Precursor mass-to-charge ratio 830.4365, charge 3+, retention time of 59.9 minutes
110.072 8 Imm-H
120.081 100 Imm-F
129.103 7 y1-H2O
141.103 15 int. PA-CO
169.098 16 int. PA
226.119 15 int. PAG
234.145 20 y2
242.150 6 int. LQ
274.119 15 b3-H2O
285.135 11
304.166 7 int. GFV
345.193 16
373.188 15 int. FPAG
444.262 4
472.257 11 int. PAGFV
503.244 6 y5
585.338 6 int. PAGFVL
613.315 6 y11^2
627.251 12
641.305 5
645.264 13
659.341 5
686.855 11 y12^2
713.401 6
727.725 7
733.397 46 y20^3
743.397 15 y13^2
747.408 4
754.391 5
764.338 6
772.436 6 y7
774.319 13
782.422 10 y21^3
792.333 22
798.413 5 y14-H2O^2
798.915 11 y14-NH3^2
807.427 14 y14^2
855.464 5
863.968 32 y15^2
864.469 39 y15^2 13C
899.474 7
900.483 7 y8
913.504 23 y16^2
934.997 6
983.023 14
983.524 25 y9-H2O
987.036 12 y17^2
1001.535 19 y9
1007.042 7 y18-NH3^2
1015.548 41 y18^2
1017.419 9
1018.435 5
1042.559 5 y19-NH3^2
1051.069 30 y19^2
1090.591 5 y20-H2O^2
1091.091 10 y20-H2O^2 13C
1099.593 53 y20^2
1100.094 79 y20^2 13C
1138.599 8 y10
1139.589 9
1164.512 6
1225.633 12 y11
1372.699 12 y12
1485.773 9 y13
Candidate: GSFPAGFVLQLFSHTQLRGPDSK, probability 0.99
Modified residues: none
Elemental formula: C114H173N31O32
Precursor mass error: +0.6 ppm
Matched intensity: 81%
From protein: Spindlin interactor and repressor of chromatin-binding protein (SPINDOC, Q9BUA3)
Organism: Homo sapiens
Order taken from the database: G1-S2, L17-R18, G19-D21, S22-K23

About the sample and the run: The material is from Homo sapiens. Fragmentation by HCD.